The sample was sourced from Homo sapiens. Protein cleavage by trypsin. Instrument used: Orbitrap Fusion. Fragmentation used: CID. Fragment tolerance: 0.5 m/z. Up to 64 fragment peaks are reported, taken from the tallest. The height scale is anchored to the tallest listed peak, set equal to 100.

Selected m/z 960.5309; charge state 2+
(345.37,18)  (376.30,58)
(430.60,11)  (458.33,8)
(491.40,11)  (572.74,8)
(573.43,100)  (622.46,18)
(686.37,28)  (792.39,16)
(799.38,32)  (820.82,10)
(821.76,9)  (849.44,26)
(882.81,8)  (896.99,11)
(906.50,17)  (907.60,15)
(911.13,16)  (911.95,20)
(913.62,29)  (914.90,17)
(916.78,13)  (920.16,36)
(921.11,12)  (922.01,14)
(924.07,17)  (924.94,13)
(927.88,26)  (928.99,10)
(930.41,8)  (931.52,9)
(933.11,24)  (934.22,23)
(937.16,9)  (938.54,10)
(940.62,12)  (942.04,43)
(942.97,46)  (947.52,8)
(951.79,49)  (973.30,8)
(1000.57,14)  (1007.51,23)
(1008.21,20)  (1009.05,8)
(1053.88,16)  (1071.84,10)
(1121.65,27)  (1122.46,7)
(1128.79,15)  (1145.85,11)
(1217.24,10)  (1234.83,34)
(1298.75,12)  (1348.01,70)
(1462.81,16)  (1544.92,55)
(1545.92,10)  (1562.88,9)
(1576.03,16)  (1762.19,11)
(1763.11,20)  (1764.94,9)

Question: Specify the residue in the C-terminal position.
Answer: Lysine (K)

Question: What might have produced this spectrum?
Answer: [TMT6plex]-DIDILNSAGK[Acetyl]MDK[TMT6plex]
Chance of being right: 0.99

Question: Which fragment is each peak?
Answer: {"y1 +K[TMT6plex]": 376.30, "y2 +D": 491.40, "y3 +M": 622.46, "y4 +K[Acetyl]": 792.39, "y5 +G": 849.44, "y7 +SA": 1007.51, "y8 +N": 1121.65, "y9 +L": 1234.83, "y10 +I": 1348.01, "y11 +D": 1462.81, "y12 +I": 1576.03, "b1 +[TMT6plex]-D": 345.37, "b2 +I": 458.33, "b3 +D": 573.43, "b4 +I": 686.37, "b5 +L": 799.38, "b6 +N": 913.62, "b7 +S": 1000.57, "b8 +A": 1071.84, "b9 +G": 1128.79, "b10 +K[Acetyl]": 1298.75, "b12 +MD": 1544.92, "precursor-H2O(2+)": 951.79, "y8 isotope": 1122.46, "b12 isotope": 1545.92}

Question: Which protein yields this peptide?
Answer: SWI/SNF-related matrix-associated actin-dependent regulator of chromatin subfamily A member 5 (SMARCA5, O60264), residues 431 to 443.

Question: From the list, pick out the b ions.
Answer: b1, b2, b3, b4, b5, b6, b7, b8, b9, b10 and b12.

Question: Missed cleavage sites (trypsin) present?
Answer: No, none.